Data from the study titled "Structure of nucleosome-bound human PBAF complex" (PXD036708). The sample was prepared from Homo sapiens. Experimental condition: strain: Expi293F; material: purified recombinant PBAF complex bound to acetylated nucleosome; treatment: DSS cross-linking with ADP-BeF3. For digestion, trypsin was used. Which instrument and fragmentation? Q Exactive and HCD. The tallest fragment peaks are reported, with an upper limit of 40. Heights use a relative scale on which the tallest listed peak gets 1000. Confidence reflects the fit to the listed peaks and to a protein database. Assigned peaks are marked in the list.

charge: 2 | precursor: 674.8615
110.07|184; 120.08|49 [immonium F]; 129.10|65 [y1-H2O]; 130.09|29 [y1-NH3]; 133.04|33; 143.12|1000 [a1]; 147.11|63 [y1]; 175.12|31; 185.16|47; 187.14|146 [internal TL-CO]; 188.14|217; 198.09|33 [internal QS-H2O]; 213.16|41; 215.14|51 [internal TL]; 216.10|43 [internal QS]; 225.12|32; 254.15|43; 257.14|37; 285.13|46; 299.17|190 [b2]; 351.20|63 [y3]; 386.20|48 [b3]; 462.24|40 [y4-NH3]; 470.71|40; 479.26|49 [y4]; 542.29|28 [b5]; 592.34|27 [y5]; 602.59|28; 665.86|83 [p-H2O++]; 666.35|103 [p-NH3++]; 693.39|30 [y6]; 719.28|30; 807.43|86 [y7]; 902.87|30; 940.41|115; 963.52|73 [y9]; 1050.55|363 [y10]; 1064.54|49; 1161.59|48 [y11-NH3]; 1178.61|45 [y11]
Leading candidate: [Carbamidomethyl]-LQSGVNTLQGFK
P(correct): 0.90
Molecular formula: C59H97N17O19 | Theoretical neutral mass: 1347.7147 Da | Precursor mass error: -4.6 ppm | Intensity explained: 73% | Bond coverage: 9 of 11 | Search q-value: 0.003 | Taxon: Homo sapiens | Precursor neutral mass: 1347.708 Da | Stretches of unproven order: G4-V5, G10-F11